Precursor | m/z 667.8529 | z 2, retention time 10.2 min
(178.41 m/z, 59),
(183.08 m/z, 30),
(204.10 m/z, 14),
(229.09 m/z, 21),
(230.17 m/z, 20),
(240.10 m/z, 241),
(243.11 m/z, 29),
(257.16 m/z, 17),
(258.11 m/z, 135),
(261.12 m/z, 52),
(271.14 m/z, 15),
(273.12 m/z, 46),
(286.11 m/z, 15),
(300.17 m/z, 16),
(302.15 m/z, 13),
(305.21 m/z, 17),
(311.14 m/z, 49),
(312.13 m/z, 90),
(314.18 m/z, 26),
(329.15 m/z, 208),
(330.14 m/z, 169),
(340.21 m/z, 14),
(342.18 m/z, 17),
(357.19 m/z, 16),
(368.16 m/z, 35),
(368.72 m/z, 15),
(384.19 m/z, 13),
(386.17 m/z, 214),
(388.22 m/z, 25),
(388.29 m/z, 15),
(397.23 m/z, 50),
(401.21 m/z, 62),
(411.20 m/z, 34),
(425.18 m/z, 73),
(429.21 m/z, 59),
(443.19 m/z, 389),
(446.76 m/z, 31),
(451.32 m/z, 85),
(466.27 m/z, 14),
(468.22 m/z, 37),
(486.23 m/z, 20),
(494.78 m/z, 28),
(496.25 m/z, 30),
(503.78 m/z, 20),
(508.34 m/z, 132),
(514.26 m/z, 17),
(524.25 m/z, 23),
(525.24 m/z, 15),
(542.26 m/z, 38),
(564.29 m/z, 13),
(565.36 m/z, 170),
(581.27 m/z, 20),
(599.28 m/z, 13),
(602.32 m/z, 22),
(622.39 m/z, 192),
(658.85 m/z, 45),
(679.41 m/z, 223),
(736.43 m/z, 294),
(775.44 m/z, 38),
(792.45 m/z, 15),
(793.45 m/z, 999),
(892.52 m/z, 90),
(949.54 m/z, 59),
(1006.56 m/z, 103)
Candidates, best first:
1. [+42.0106]-ASGAGGVGGGGGGK[+304.2071] (prob. 99%)
PTMs: acetylation on the N-terminus and a TMTpro tag on K14 | Theoretical neutral mass: 1333.6911 Da | Precursor mass error: +0.1 ppm | Protein match: Nuclear pore complex protein Nup153 (NUP153, P49790) | Location: 2-15 | Protein's organism: Homo sapiens | Observed mass: 1333.691 Da | Order not fixed by the main ion series: A1-G3
Assignments:
183.08  b2-H2O
229.09  GGGG internal
240.10  b3-H2O
243.11  GAGG internal
258.11  b3
271.14  GGVG internal
273.12  SGAG internal
305.21  whole tag
311.14  b4-H2O
329.15  b4
368.16  b5-H2O
386.17  b5
397.23  y7++
425.18  b6-H2O
443.19  b6
446.76  y8++
451.32  y1
503.78  y10++
508.34  y2
514.26  a7
524.25  b7-H2O
542.26  b7
565.36  y3
581.27  b8-H2O
599.28  b8
602.32  y13-H2O++
622.39  y4
658.85  p-H2O++
679.41  y5
736.43  y6
793.45  y7
892.52  y8
949.54  y9
1006.56  y10

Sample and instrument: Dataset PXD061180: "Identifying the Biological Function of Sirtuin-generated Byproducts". Sample from Homo sapiens. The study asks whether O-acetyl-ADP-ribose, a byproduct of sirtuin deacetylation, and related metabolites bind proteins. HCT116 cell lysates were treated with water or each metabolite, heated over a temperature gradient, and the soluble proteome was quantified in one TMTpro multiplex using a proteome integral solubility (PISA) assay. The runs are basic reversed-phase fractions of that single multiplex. Recorded for this sample: strain: HCT116; material: cell lysate; extract: soluble fraction after 48-58 °C heat gradient; multiplexed treatments: water control, O-acetyl-ADP-ribose, ADP-ribose, nicotinamide, NAD, AMP (1 mM each). Proteins were subjected to digestion with trypsin. Mass spectrometer: Orbitrap Fusion Lumos. Fragmentation method: HCD.